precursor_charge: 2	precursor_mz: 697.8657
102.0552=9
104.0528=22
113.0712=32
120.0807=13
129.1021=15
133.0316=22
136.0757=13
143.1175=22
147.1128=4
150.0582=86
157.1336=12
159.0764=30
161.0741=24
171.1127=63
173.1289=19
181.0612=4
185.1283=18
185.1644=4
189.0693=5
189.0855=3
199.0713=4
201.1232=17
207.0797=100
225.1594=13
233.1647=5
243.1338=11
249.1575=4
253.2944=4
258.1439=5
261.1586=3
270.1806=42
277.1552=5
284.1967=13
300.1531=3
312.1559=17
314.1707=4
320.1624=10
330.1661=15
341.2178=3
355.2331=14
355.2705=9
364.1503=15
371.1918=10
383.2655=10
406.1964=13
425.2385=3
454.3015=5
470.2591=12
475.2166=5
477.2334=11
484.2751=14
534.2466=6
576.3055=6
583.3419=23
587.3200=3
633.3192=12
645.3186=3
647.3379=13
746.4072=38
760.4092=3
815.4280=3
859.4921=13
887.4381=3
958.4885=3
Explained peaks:
m/z 150.0582: y1
m/z 207.0797: y2
m/z 320.1624: y3
m/z 171.1127: b2
m/z 270.1806: b3
m/z 383.2655: b4
m/z 454.3015: b5
m/z 583.3419: b6
m/z 746.4072: b7
m/z 859.4921: b8
m/z 189.0693: y2-H2O
m/z 143.1175: a2
m/z 355.2705: a4
m/z 157.1336: internal IA-CO
m/z 173.1289: internal SL-CO
m/z 185.1283: internal IA
m/z 201.1232: internal SL
m/z 243.1338: internal LE
m/z 249.1575: internal YL-CO
m/z 258.1439: internal SLG
m/z 277.1552: internal YL
m/z 284.1967: internal AVI
m/z 312.1559: internal LES-H2O
m/z 314.1707: internal IAE
m/z 330.1661: internal LES
m/z 355.2331: internal AVIA
m/z 364.1503: internal AEY
m/z 406.1964: internal EYL
m/z 477.2334: internal IAEY
m/z 102.0552: immonium E
m/z 104.0528: immonium M
m/z 136.0757: immonium Y
Sequence: VAVIAEYLESLGM
Probability correct: 99%
Mods: none
Chemical formula: C63H103N13O20S
Mass error: +0.4 ppm
Bonds covered: 10 of 12
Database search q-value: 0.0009
Taxon: Nematostella vectensis
Observed mass: 1393.717 Da

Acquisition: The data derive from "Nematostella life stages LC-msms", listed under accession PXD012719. The sample originates from Nematostella vectensis. Protein cleavage by trypsin. What were the spectra measured on? Q Exactive. Where isotope peaks gave a fragment's charge, it was converted to its singly charged m/z.